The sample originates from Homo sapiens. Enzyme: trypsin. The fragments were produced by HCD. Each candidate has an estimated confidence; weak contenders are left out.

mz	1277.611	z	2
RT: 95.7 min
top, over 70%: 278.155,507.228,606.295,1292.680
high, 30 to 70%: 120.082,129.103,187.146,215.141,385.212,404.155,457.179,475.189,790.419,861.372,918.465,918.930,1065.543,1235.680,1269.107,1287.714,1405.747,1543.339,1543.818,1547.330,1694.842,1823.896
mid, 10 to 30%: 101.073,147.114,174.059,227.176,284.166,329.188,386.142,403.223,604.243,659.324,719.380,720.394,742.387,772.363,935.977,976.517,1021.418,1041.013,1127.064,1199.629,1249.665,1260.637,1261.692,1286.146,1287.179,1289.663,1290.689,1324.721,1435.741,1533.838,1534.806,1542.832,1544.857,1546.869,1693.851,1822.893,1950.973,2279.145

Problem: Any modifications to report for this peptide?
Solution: Yes, the peptide bears acetylation on the N-terminus and carbamidomethylation on C8.

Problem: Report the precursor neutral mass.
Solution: With 1.00728 as the proton mass, (m/z − 1.00728) × 2 = 2553.207 Da.

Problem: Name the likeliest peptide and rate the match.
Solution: (+42.01)-METAEKEC(+57.02)GALGGLFQAIVNDMK (99%)

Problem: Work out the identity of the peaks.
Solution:
ion	m/z
y1	147.114
y2	278.155
y4	507.228
y5	606.295
y6	719.380
y7	790.419
y9	1065.543
y12	1292.680
y13	1405.747
y16	1693.851
y17	1822.893
y18	1950.973
b1	174.059
b3	404.155
b4	475.189
b7	861.372
y1-H2O	129.103
b3-H2O	386.142
b4-H2O	457.179
precursor-NH3 2+	1269.107
imm. Q	101.073
imm. F	120.082
y17 M+1	1823.896

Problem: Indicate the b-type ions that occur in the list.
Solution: b1, b3, b4 and b7.

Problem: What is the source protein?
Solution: Protein MTSS 2 (MTSS2, Q765P7), residues 1 to 23.

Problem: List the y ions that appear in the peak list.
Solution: y1, y2, y4, y5, y6, y7, y9, y12, y13, y16, y17 and y18.

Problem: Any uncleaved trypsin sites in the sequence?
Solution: Number missed: 1, directly after K6.